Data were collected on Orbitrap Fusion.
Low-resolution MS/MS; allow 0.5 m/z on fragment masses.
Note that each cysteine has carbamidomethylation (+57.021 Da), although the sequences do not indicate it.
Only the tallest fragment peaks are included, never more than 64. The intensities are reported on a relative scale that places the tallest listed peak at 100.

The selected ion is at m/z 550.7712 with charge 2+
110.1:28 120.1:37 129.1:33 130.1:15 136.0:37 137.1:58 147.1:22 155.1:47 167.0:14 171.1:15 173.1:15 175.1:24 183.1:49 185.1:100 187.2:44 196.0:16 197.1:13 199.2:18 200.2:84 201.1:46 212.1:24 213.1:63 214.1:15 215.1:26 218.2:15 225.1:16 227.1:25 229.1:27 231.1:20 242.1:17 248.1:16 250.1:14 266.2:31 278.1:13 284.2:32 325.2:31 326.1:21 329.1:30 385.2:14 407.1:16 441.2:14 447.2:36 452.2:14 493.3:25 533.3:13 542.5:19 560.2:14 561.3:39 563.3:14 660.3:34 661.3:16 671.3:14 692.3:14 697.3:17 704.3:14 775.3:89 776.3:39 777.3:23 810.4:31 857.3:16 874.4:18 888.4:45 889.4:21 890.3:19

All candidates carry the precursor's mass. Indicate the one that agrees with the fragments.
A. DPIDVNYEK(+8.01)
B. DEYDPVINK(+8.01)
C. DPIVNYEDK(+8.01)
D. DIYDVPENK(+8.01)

Best fit: A

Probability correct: 99%
Matched peaks:
a2 185.1
y6 775.3
b2 213.1
y1-H2O 137.1
y1 155.1
y7 888.4
y4 561.3
y6 iso1 776.3
imm(Y) 136.0
y3 447.2
y5 660.3
y2 284.2
y8²⁺ 493.3
y7 iso1 889.4
b3 326.1
y5 iso1 661.3
b4 441.2